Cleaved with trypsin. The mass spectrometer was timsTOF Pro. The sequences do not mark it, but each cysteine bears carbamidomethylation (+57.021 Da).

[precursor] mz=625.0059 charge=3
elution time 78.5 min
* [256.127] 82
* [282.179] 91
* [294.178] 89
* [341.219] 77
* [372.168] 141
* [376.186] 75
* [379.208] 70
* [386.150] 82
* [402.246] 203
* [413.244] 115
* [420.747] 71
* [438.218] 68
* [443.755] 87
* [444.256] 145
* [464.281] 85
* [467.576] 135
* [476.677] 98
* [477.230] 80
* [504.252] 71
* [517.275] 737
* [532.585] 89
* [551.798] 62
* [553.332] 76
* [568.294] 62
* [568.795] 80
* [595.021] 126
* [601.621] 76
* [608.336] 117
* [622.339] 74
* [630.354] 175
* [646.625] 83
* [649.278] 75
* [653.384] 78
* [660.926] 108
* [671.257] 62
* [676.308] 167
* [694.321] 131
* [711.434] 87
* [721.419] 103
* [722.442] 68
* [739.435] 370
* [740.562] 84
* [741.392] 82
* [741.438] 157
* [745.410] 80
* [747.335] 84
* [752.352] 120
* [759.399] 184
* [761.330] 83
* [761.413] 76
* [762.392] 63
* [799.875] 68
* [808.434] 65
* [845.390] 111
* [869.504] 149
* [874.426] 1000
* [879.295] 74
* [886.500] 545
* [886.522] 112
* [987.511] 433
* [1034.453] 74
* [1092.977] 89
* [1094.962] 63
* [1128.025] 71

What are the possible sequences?
EKSPAIIFIDEIDAVGR (almost certain)

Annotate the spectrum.
y4 402.246
y5 517.275
y6 630.354
y7 759.399
y8 874.426
y9 987.511
y15 2+ 808.434
b7 739.435
b8 886.500
b8 2+ 443.755
y7-H2O 741.392
b6-H2O 608.336
b7-H2O 721.419
internal SPA 256.127
internal PAI 282.179
internal FID 376.186

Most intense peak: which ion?
m/z 874.426 is labelled y8, which refers to the last 8 residues (DEIDAVGR), charge 1+.